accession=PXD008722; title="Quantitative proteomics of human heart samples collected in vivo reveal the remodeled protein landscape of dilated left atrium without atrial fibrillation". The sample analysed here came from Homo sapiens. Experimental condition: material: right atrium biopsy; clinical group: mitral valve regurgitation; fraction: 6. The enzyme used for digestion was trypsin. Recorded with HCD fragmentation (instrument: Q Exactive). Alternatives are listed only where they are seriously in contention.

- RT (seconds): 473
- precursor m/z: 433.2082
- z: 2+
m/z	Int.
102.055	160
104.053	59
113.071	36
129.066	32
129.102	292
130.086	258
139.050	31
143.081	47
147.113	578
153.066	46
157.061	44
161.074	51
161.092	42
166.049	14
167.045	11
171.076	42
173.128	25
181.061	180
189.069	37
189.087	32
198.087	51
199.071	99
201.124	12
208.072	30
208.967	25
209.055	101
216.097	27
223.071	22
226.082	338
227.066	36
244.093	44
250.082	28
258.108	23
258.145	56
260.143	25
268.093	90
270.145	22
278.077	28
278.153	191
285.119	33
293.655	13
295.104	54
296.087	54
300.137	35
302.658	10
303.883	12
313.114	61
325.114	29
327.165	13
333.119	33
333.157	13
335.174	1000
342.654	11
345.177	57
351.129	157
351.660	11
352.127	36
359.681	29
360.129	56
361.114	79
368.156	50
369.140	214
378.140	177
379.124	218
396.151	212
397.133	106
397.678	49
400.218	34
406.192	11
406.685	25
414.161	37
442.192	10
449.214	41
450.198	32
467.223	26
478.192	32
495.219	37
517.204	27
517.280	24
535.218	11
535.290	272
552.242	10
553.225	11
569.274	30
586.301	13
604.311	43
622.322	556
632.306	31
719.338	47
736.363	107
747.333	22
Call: ENSTVGMK, probability 0.99
Modified residues: none
Monoisotopic mass: 864.4011 Da
Precursor mass error: +0.8 ppm
Share of listed intensity explained: 60%
Bonds covered: 6 of 7
Protein match: Inactive ADP-ribosyltransferase ARH2 (ADPRHL1, Q8NDY3)
Residues: 25-32
Precursor neutral mass: 864.402 Da
Order not shown by the fragments: T4-V5
Ion assignments:
ion	m/z
y3	335.174
y1	147.113
y6	622.322
b2-H2O	226.082
y1-H2O	129.102
y5	535.290
y1-NH3	130.086
y2	278.153
a1	102.055
y7	736.363
b3-H2O	313.114
Imm-M	104.053
internal-STVG	345.177
internal-TVG	258.145
internal-GM-CO	161.074
y7-NH3	719.338
b2	244.093
y6-H2O	604.311
internal-ST-CO	161.092
internal-ST-H2O	171.076
internal-GM	189.069
b4-H2O	414.161
b2-NH3	227.066
internal-ST	189.087
y7-H2O^2	359.681
a2	216.097
y2-H2O	260.143
internal-TV-CO	173.128
y5-H2O	517.280
internal-TV	201.124
y6-H2O^2	302.658